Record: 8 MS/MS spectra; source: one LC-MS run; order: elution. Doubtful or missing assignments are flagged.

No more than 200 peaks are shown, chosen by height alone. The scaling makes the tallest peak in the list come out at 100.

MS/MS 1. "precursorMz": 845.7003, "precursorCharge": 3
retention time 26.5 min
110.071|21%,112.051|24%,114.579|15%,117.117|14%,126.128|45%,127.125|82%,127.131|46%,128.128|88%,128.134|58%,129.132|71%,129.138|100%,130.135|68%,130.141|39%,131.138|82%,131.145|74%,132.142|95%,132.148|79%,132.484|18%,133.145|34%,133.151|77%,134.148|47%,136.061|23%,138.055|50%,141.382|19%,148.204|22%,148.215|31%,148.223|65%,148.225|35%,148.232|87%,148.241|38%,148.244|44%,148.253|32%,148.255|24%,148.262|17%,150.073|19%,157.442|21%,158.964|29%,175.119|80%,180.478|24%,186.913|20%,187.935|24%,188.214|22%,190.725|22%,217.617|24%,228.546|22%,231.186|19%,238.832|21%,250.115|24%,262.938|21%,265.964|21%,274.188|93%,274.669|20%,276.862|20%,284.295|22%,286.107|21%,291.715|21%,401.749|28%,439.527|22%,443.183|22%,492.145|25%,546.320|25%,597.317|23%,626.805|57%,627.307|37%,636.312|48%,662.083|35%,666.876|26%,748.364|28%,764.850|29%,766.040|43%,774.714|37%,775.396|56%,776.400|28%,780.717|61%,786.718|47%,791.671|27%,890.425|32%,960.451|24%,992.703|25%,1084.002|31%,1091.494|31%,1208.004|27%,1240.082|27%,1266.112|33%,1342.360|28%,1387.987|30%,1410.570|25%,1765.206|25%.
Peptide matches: unidentified
Precursor neutral mass: 2534.079 Da

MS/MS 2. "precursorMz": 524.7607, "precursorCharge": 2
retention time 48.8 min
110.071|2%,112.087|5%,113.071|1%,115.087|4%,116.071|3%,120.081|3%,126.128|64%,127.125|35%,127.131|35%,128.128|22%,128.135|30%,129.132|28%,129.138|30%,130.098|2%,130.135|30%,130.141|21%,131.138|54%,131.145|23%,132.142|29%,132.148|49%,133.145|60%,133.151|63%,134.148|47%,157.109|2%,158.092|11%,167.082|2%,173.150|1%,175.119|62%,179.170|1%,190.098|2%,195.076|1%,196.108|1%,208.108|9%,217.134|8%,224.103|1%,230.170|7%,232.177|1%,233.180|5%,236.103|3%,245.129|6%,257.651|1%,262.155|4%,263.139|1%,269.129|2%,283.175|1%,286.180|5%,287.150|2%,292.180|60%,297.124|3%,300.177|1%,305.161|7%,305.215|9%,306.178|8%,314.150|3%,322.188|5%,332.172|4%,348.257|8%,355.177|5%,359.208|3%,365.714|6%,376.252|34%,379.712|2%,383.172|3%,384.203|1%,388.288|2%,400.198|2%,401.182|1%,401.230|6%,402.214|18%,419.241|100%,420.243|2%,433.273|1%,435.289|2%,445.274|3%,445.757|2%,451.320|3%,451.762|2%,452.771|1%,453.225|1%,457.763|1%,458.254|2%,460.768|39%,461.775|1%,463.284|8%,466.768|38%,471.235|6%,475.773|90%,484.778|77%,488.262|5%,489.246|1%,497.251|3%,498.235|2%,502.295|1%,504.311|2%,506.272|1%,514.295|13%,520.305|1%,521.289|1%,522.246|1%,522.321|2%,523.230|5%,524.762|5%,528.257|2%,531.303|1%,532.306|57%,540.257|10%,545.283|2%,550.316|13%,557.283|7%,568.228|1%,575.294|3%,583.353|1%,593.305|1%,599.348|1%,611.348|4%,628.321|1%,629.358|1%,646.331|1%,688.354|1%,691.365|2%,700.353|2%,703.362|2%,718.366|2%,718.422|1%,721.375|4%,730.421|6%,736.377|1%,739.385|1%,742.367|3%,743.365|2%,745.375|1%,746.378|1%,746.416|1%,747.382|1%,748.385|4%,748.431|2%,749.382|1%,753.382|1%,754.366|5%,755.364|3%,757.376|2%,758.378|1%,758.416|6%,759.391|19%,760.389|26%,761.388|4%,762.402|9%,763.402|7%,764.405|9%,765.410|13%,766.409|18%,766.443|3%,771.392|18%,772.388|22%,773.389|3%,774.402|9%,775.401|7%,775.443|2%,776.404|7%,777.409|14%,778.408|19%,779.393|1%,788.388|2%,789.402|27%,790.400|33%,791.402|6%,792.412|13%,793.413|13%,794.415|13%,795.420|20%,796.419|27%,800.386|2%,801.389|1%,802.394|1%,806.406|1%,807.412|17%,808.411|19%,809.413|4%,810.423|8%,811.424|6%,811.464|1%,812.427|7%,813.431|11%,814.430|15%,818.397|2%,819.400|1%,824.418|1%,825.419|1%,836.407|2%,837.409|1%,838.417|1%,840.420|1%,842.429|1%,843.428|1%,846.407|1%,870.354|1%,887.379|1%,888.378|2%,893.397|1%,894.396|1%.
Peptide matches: unidentified
Precursor neutral mass: 1047.507 Da

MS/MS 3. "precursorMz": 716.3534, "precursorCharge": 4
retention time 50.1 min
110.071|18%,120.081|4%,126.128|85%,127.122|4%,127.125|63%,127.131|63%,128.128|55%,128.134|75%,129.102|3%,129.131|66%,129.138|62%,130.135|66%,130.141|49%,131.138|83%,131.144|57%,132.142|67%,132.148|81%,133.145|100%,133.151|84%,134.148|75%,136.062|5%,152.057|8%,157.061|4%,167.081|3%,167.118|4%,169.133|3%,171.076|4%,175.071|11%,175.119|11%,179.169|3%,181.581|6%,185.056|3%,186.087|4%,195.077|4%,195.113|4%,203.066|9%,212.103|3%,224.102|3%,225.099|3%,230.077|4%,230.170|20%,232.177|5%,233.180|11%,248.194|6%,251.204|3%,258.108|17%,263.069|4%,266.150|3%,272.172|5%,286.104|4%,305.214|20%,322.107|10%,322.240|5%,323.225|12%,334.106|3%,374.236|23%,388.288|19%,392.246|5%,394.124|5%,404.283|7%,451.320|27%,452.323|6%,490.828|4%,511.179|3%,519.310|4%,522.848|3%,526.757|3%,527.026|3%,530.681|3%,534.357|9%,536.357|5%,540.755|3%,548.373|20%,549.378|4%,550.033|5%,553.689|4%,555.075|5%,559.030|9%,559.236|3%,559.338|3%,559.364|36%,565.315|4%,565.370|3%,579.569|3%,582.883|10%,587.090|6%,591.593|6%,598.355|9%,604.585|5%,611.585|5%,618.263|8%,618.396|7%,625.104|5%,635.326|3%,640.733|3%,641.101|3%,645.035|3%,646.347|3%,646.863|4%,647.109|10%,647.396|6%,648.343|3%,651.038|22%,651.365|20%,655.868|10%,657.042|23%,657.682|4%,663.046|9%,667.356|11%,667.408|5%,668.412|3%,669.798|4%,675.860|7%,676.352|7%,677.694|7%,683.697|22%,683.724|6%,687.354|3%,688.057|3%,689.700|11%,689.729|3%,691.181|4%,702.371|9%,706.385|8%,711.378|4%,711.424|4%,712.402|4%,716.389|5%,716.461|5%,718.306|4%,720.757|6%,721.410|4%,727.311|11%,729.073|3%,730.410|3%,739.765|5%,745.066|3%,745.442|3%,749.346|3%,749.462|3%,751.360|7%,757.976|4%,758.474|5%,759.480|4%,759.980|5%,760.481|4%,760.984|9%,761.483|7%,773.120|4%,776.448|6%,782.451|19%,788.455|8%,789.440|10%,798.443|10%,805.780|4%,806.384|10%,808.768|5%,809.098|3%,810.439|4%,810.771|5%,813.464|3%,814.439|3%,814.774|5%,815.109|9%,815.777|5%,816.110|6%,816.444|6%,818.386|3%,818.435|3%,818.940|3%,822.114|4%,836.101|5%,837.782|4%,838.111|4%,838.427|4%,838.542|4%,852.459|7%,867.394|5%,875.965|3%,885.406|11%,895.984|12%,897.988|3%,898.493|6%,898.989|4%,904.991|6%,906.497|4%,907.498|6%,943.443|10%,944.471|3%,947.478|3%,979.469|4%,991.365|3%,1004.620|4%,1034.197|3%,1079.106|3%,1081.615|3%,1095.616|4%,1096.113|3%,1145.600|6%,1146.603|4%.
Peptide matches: unidentified
Precursor neutral mass: 2861.384 Da

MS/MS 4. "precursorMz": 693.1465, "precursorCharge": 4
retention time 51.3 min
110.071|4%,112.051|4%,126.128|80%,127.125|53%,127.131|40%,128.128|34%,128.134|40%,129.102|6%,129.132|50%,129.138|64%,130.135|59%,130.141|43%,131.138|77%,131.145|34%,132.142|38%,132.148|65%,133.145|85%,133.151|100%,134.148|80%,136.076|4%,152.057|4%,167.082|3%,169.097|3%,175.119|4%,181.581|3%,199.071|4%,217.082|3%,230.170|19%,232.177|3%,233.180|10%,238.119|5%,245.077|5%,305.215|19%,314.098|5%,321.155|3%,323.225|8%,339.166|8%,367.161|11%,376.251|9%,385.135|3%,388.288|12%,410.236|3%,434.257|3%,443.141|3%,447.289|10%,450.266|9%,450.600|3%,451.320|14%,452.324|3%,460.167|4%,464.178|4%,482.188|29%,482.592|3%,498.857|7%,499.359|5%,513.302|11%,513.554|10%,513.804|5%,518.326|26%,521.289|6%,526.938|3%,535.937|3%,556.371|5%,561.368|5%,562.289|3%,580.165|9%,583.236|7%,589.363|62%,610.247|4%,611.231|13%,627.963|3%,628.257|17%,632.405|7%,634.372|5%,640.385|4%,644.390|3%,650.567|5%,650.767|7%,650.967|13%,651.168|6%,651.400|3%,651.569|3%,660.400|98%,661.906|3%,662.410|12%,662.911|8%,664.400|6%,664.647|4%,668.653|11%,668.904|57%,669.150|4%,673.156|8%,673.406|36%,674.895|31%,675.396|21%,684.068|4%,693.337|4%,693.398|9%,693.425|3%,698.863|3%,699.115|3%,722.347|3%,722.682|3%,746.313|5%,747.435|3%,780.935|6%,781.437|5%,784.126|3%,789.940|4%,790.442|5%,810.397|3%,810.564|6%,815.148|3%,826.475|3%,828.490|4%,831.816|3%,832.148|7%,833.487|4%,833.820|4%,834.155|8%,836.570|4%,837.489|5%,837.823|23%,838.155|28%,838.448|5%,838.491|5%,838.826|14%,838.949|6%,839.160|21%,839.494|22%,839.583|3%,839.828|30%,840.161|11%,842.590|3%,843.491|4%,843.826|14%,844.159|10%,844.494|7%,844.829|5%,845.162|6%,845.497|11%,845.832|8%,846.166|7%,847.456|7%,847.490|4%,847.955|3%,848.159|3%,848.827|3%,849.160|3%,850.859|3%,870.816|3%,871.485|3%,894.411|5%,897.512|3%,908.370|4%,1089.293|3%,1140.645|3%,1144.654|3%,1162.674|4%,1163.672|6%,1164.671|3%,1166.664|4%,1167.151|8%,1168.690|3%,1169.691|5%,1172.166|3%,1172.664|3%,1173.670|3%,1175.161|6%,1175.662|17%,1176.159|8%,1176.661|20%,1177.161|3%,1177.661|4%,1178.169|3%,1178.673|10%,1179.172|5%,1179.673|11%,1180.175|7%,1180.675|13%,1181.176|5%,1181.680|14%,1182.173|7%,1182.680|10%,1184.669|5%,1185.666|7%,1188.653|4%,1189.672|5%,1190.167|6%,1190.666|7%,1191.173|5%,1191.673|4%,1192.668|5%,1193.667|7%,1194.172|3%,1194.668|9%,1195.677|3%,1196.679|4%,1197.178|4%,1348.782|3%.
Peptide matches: no peptide assigned
Precursor neutral mass: 2768.557 Da

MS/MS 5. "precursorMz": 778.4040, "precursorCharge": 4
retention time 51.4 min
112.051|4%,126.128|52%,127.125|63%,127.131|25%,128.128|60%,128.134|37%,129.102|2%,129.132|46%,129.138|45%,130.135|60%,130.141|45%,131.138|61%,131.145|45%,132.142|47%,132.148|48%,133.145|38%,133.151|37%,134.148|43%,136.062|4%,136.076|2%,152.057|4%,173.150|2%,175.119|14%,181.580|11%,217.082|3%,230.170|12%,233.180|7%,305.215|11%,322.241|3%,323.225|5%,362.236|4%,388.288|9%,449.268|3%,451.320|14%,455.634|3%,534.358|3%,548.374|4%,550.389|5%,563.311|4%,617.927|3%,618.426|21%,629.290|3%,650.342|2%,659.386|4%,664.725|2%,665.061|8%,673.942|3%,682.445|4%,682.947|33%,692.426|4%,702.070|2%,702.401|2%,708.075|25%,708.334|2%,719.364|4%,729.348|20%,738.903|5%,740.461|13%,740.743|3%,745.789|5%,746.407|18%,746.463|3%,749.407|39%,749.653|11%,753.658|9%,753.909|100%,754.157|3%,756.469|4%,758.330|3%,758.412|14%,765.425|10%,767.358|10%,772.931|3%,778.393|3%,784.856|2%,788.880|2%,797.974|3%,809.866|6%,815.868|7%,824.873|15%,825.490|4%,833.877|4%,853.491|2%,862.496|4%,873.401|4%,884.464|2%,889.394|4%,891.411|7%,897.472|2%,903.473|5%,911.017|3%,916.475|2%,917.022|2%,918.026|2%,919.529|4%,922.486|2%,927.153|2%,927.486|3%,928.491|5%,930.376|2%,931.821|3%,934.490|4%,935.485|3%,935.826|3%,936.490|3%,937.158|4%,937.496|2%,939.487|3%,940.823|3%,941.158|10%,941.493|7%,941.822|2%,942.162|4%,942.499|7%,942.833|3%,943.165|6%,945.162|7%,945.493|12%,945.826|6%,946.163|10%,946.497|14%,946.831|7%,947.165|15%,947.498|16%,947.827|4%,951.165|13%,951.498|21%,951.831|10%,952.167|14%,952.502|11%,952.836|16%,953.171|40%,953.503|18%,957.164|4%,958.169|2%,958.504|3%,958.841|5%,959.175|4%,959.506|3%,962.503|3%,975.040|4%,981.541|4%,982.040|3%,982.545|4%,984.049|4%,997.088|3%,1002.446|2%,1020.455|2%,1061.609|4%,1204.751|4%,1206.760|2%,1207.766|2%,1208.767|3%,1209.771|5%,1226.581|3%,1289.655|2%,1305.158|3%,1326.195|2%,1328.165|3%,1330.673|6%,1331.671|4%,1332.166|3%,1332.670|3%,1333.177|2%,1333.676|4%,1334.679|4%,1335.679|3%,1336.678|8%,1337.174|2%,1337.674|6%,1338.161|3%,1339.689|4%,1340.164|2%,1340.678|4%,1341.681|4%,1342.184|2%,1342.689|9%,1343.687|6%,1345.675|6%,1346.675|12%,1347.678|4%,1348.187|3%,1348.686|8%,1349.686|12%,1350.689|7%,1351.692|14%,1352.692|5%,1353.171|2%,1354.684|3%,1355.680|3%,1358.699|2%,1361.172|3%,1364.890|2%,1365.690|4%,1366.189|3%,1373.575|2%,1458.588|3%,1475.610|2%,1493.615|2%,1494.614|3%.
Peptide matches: unknown
Precursor neutral mass: 3109.587 Da

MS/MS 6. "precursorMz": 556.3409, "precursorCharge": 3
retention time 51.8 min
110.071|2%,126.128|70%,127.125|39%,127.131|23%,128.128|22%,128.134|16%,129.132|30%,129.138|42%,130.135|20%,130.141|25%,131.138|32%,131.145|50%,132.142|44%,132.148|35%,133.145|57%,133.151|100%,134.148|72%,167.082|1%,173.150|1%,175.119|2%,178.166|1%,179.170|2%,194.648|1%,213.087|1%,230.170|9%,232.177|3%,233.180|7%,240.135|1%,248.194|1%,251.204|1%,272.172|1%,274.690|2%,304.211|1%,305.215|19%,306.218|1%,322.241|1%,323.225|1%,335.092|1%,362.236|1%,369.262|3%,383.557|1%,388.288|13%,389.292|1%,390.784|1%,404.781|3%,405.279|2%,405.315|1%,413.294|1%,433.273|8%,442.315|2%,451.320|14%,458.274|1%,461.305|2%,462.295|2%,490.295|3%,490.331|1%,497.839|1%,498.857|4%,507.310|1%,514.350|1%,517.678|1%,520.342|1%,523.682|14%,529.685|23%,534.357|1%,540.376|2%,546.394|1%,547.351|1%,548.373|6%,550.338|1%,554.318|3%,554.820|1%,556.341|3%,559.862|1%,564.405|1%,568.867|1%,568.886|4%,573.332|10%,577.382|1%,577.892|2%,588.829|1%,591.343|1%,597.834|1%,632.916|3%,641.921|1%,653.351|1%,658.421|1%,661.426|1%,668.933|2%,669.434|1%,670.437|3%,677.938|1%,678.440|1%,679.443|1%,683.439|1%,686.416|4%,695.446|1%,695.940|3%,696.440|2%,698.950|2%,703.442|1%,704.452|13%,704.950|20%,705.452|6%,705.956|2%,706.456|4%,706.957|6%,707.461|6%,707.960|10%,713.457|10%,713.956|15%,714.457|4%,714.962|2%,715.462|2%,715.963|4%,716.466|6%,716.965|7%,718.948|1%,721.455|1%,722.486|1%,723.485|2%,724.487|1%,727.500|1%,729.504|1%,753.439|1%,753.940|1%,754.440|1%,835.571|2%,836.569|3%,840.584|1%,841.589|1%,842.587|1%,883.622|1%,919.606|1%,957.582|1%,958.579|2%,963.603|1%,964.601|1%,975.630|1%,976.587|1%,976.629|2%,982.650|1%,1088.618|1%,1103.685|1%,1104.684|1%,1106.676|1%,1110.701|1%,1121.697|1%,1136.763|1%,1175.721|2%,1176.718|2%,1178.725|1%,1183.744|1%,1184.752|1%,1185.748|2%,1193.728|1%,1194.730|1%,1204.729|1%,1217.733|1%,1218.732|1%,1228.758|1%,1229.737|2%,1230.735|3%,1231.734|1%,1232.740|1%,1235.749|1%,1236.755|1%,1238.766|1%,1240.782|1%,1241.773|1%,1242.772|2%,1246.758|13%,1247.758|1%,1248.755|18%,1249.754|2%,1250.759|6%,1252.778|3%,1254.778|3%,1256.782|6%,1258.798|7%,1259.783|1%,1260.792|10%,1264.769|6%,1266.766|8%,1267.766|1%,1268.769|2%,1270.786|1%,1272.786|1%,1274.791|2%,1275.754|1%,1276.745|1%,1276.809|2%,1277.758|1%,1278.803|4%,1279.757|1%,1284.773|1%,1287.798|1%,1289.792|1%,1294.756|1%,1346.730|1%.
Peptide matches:
- (tmtpro)-QGTK(tmtpro)INEIR, probability 75%
Precursor neutral mass: 1666.001 Da
Assigned peaks:
175.12	y1 +R
433.27	b1 +(tmtpro)-Q
490.30	b2 +G
591.34	b3 +T
568.87	b5^2 +K(tmtpro)I
573.33	b3-H2O
559.86	b5-H2O^2
462.30	a2
550.34	prec-H2O^3
556.34	prec^3
305.22	intact tag
126.13	reporter
127.13	reporter
127.13	reporter
128.13	reporter
128.13	reporter
129.13	reporter
129.14	reporter
130.14	reporter
130.14	reporter
131.14	reporter
131.15	reporter
132.14	reporter
132.15	reporter
133.15	reporter
133.15	reporter
134.15	reporter
306.22	intact tag isotope

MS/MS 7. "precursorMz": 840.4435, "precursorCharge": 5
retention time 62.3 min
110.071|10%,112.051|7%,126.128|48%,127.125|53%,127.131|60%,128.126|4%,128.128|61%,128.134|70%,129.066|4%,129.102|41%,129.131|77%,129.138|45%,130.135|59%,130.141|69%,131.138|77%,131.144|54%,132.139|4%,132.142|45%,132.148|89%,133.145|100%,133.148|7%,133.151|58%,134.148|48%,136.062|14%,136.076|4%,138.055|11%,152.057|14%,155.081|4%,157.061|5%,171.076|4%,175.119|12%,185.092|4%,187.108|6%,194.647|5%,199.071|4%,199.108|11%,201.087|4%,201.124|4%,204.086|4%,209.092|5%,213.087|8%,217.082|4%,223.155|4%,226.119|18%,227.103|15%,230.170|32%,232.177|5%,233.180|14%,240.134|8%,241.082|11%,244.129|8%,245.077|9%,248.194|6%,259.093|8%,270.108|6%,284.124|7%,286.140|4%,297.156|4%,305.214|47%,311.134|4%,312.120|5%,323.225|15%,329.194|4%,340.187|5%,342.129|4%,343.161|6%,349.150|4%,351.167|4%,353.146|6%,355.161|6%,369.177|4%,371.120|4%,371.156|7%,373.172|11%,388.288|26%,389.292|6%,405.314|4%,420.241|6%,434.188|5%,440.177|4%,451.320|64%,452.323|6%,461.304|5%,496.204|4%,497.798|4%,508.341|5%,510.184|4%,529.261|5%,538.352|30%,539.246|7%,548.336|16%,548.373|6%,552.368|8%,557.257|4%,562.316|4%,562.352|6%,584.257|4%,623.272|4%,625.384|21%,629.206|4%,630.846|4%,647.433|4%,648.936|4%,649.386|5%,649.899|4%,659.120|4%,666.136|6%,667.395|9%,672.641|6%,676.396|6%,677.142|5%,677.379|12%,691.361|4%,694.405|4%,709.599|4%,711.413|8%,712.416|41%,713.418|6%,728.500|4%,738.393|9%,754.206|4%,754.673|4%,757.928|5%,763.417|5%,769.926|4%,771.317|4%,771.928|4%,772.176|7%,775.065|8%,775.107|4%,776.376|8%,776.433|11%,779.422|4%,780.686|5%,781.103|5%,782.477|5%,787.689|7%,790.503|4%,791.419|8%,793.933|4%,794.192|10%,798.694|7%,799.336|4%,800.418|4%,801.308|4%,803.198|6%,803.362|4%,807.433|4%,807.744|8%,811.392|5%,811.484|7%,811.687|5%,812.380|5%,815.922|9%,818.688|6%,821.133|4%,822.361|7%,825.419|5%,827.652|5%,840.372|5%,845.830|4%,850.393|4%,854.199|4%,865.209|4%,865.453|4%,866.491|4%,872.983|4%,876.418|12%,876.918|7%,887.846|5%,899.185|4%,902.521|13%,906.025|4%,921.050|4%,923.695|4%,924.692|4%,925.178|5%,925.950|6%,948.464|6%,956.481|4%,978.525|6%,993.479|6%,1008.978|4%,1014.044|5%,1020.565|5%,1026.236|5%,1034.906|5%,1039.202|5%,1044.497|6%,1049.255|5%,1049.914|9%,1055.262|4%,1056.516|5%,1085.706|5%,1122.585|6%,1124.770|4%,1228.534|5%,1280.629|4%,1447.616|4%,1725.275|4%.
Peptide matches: no reliable match
Precursor neutral mass: 4197.181 Da

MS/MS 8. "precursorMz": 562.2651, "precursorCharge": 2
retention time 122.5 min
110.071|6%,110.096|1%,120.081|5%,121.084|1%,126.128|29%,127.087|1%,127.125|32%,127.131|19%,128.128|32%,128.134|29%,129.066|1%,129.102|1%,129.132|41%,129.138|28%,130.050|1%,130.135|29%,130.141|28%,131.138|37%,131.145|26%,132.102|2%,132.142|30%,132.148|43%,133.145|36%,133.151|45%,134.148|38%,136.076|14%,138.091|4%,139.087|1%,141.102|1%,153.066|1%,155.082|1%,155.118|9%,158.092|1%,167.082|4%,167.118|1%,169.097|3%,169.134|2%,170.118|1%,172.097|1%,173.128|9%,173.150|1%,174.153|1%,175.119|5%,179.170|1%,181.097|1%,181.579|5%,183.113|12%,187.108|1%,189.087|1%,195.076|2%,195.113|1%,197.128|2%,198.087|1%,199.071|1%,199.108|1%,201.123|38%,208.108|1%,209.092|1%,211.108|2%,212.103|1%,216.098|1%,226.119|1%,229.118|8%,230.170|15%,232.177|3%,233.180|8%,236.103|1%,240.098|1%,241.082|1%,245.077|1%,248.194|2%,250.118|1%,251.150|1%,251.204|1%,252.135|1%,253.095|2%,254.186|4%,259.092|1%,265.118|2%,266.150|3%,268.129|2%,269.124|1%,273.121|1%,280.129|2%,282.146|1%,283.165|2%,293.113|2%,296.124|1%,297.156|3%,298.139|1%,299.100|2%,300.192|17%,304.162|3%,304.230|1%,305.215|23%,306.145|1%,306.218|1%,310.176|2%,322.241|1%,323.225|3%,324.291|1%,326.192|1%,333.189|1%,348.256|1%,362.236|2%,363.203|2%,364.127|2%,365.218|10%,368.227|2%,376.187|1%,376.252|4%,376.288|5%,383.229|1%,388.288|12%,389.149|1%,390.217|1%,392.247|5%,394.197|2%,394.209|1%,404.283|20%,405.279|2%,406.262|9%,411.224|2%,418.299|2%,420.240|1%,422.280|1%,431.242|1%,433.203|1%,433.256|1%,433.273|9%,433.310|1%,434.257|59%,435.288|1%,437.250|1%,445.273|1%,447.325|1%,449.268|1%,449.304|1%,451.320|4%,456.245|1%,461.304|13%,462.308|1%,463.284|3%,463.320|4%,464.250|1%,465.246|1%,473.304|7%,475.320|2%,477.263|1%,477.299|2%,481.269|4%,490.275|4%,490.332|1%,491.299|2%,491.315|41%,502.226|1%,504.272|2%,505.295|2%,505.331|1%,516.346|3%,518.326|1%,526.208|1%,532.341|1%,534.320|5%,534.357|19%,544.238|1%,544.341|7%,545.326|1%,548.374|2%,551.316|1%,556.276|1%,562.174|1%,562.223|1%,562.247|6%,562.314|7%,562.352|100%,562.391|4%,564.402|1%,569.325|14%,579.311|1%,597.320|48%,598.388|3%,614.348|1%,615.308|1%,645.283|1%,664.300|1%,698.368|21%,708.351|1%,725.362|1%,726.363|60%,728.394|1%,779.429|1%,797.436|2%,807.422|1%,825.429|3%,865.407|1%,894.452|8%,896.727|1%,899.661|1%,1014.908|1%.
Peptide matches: unidentified
Precursor neutral mass: 1122.516 Da

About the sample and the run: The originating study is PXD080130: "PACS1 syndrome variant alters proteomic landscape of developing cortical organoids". Sampled organism(s): Homo sapiens. The sample: material: cortical organoids. The proteins underwent trypsin digestion. Tandem mass spectra were obtained on Orbitrap Fusion Lumos by means of HCD fragmentation.